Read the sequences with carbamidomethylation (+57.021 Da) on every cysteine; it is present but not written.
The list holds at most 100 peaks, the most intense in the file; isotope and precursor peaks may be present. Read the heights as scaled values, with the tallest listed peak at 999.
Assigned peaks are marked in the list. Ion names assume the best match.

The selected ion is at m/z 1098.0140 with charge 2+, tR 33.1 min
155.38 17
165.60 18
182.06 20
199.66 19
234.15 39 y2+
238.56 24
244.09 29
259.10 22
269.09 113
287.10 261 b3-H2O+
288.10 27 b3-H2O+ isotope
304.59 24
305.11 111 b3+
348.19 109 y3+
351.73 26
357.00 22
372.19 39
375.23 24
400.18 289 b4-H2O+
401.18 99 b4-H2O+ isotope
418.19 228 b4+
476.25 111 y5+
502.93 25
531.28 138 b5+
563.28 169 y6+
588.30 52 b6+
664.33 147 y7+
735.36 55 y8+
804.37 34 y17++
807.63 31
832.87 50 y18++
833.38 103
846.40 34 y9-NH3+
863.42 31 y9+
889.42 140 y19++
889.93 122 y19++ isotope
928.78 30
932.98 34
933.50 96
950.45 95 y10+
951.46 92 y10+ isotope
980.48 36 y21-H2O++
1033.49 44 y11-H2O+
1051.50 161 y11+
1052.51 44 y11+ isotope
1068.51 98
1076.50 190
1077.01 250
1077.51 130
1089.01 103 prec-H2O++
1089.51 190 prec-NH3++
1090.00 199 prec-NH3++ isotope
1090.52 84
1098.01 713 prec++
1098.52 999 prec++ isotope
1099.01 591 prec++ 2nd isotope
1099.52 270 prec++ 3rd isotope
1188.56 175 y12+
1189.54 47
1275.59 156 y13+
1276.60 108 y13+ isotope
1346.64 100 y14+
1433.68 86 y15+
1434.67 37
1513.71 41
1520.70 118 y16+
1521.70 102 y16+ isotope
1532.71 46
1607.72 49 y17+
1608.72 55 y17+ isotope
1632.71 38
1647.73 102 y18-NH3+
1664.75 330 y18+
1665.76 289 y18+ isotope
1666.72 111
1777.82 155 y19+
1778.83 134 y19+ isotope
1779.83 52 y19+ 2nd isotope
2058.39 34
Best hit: (+43.01)-SSSIIGSSSASHTSQATSGANSK, 99%
PTMs: carbamylation on the N-terminus | Formula: C85H143N29O39 | Theoretical neutral mass: 2194.0098 Da | Error: +1.7 ppm | Matched intensity: 81% | Organism: Homo sapiens | Order not shown by the fragments: S1-S3, G19-A20, S22-K23

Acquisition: The sample under study is from Homo sapiens. Experimental condition: strain: U2OS; treatment: hydroxyurea; time: 2 h; extract: His10-SUMO-2 conjugate purification (denaturing). The proteins were cleaved with trypsin. Fragment ions were generated by HCD.